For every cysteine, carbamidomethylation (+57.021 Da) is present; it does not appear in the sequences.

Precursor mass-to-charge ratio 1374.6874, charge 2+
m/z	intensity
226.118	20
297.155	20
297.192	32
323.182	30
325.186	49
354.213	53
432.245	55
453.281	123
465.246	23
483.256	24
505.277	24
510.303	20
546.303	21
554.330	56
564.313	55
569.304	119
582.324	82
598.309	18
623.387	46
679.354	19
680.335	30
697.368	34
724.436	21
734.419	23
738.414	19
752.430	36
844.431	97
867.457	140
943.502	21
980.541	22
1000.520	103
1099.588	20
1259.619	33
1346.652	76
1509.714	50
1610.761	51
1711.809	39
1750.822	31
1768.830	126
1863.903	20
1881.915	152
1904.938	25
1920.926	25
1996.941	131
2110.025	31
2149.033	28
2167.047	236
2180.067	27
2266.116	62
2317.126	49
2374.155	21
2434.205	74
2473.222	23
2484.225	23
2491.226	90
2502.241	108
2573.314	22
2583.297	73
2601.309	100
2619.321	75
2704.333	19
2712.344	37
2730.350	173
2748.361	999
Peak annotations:
y4	432.245
y5	569.304
y6	697.368
y7	844.431
y8	943.502
y9	1000.520
y10	1099.588
y11	1259.619
y12	1346.652
y13	1509.714
y14	1610.761
y15	1711.809
y16	1768.830
y17	1881.915
y18	1996.941
y19	2110.025
y20	2167.047
y21	2266.116
y23	2434.205
y24	2491.226
y25	2619.321
b5	483.256
b6	582.324
b8	752.430
b9	867.457
b10	980.541
b19	1904.938
b21	2180.067
b22	2317.126
b23	2374.155
b24	2502.241
b25	2601.309
y6-H2O	679.354
y6-NH3	680.335
y16-H2O	1750.822
y17-H2O	1863.903
y20-H2O	2149.033
y24-H2O	2473.222
b3-H2O	297.155
b5-H2O	465.246
b6-H2O	564.313
b8-H2O	734.419
b24-H2O	2484.225
b25-H2O	2583.297
a6	554.330
a8	724.436
a25	2573.314
precursor	2748.361
int(GPA)	226.118
int(HGK)	323.182
int(GPAV)	325.186
int(KGPA)	354.213
Proposed sequence: (ac)-SKGPAVGIDLGTTYSCVGVFQHGKVE (99%)
Chemical formula: C121H190N32O39S | Calculated monoisotopic mass: 2747.3589 Da | Intensity explained: 88% | Cleavages seen: 24 of 25 | Source protein: Heat shock cognate 71 kDa protein (HSPA8, P11142) | Taxon: Homo sapiens | Precursor neutral mass: 2747.360 Da | Residues the ladder does not order: P4-A5

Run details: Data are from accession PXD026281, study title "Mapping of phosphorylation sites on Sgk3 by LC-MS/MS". This sample is of Homo sapiens origin. Sample conditions: strain: HEK 293T cells (expression host); material: purified recombinant Sgk3 protein; extract: GluC digest. The digestion used Glu-C. The mass spectrometer was Q Exactive. Peaks come from MaxQuant's processed lists, in which most multiply charged fragments are given as 1+.